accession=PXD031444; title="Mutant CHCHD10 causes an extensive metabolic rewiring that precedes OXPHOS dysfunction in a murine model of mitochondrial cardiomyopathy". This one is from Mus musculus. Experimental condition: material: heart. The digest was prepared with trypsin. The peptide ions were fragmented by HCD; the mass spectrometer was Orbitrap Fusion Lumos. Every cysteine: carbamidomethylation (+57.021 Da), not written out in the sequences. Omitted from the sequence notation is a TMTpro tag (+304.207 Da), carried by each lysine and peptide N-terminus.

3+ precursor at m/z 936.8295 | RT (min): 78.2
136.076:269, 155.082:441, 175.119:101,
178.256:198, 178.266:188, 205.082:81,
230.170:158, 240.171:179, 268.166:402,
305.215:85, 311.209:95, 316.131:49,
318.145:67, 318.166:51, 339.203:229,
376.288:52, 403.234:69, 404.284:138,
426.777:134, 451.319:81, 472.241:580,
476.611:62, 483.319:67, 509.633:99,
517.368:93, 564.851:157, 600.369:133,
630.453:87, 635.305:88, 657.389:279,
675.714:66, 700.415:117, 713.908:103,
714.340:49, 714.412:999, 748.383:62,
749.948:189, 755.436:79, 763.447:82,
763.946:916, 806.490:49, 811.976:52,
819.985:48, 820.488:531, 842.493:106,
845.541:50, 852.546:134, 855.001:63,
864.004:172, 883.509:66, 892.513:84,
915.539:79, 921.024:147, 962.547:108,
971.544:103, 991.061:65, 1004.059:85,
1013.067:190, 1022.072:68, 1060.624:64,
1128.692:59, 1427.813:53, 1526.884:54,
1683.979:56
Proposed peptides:
1) KDLYANNVLSGGTTMYPGIAD | confident, 99%
Elemental formula: C112[13C]14H200N26[15N]4O39S | Calculated monoisotopic mass: 2807.4661 Da | Mass error: +0.2 ppm | Intensity explained: 70% | Order not fixed by the main ion series: K1-D2, P17-G18, A20-D21
Matched peaks:
136.076:269 <Y immonium>, 155.082:441 <int(PG)>, 175.119:101 <none>,
178.256:198 <none>, 178.266:188 <none>, 205.082:81 <y_2>,
230.170:158 <none>, 240.171:179 <none>, 268.166:402 <int(PGI)>,
305.215:85 <tag ion>, 311.209:95 <none>, 316.131:49 <none>,
318.145:67 <int(YPG)>, 318.166:51 <y_3>, 339.203:229 <int(PGIA)>,
376.288:52 <none>, 403.234:69 <none>, 404.284:138 <none>,
426.777:134 <b_2++>, 451.319:81 <none>, 472.241:580 <y_5>,
476.611:62 <none>, 483.319:67 <b_3++>, 509.633:99 <none>,
517.368:93 <none>, 564.851:157 <b_4++>, 600.369:133 <b_5++>,
630.453:87 <none>, 635.305:88 <y_6>, 657.389:279 <b_6++>,
675.714:66 <none>, 700.415:117 <none>, 713.908:103 <none>,
714.340:49 <none>, 714.412:999 <b_7++>, 748.383:62 <none>,
749.948:189 <none>, 755.436:79 <b_8-NH3++>, 763.447:82 <none>,
763.946:916 <b_8++>, 806.490:49 <none>, 811.976:52 <b_9-NH3++>,
819.985:48 <none>, 820.488:531 <b_9++>, 842.493:106 <none>,
845.541:50 <none>, 852.546:134 <b_2>, 855.001:63 <b_10-H2O++>,
864.004:172 <b_10++>, 883.509:66 <b_11-H2O++>, 892.513:84 <b_11++>,
915.539:79 <none>, 921.024:147 <b_12++>, 962.547:108 <b_13-H2O++>,
971.544:103 <b_13++>, 991.061:65 <none>, 1004.059:85 <none>,
1013.067:190 <b_14-H2O++>, 1022.072:68 <b_14++>, 1060.624:64 <none>,
1128.692:59 <b_4>, 1427.813:53 <b_7>, 1526.884:54 <b_8>,
1683.979:56 <none>